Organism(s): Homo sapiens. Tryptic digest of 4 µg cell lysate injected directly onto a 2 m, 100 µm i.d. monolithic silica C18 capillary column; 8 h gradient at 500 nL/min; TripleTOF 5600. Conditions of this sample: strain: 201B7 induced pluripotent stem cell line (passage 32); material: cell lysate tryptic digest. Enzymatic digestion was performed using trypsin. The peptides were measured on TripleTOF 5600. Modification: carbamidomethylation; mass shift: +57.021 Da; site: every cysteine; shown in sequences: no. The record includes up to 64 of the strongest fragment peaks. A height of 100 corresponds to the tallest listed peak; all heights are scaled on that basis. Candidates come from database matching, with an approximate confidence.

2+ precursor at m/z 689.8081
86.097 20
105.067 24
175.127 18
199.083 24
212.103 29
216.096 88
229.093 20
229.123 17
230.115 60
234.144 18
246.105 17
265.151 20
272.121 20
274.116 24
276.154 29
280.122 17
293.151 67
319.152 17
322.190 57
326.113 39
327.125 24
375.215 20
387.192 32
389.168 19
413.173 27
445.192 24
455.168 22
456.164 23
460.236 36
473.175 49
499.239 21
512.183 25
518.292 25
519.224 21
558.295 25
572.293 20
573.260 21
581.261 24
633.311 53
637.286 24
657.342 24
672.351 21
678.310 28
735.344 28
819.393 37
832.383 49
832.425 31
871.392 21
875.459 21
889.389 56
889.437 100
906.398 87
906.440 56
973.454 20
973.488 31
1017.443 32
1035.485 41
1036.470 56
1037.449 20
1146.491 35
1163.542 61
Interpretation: SQQESWDLEEK - 99%
PTMs: none
Monoisotopic mass: 1377.6048 Da
Matched intensity: 29%
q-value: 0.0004
Protein match: Centromere protein H (CENPH, Q9H3R5)
Residues: 143-153
Species: Homo sapiens
Neutral mass: 1377.602 Da
Order not shown by the fragments: S1-Q2, Q3-S5, L8-E9, E10-K11
Peak annotations: 216.10 b2 | 1163.54 y9 | 889.39 y7-NH3 | 633.31 y5 | 819.39 y6 | 1146.49 y9-NH3 | 1017.44 y8-H2O | 387.19 y3-H2O | 276.15 y2 | 518.29 y4 | 637.29 y10-H2O++ | 327.13 b3-NH3 | 445.19 y7-NH3++ | 456.16 b4-NH3 | 573.26 y9-H2O++ | 86.10 imm L/I